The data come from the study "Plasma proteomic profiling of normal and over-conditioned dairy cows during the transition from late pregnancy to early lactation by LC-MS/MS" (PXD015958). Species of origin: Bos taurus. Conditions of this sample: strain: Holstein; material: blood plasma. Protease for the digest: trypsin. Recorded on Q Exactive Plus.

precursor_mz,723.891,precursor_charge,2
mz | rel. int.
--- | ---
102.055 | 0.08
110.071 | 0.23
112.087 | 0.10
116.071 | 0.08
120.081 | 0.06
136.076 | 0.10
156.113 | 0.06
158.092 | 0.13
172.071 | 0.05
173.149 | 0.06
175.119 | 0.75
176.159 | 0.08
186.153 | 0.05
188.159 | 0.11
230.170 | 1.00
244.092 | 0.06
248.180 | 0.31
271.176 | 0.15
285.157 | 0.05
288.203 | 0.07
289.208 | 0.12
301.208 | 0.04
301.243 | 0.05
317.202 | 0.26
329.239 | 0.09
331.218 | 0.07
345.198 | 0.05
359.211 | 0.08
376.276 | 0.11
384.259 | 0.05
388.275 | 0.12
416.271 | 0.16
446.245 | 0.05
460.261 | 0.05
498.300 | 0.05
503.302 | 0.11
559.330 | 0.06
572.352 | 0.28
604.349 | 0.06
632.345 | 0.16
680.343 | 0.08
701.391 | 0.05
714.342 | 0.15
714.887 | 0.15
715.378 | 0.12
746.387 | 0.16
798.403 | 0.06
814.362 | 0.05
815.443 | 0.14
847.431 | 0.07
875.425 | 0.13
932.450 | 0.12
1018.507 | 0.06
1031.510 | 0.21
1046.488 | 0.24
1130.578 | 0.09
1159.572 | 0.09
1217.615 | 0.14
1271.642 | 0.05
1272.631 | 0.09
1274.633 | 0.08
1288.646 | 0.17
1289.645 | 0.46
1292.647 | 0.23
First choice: (tmt)-SVSENEGNLLR
Certainty: 99%
Alternatives: none
Mods: a TMT 6/10/11-plex tag on the N-terminus | Molecular formula: C57[13C]4H104N17[15N]O22 | Theoretical neutral mass: 1445.7677 Da | Intensity explained: 62% | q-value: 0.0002 | Protein's organism: Bos taurus | Neutral mass: 1445.767 Da
Assignments: 102.055: immonium E, 112.087: immonium R-NH3, 158.092: y1-NH3, 172.071: internal GN, 175.119: y1, 230.170: intact tag, 244.092: internal EN, 271.176: y2-NH3, 285.157: internal GNL, 288.203: y2, 289.208: a1, 317.202: b1, 384.259: y3-NH3, 388.275: a2, 416.271: b2, 498.300: y4-NH3, 503.302: b3, 572.352: y5, 604.349: a4, 632.345: b4, 701.391: y6, 714.887: p-H2O(2+), 715.378: p-NH3(2+), 746.387: b5, 798.403: y7-NH3, 815.443: y7, 847.431: a6, 875.425: b6, 932.450: b7, 1031.510: y9, 1046.488: b8, 1130.578: y10, 1159.572: b9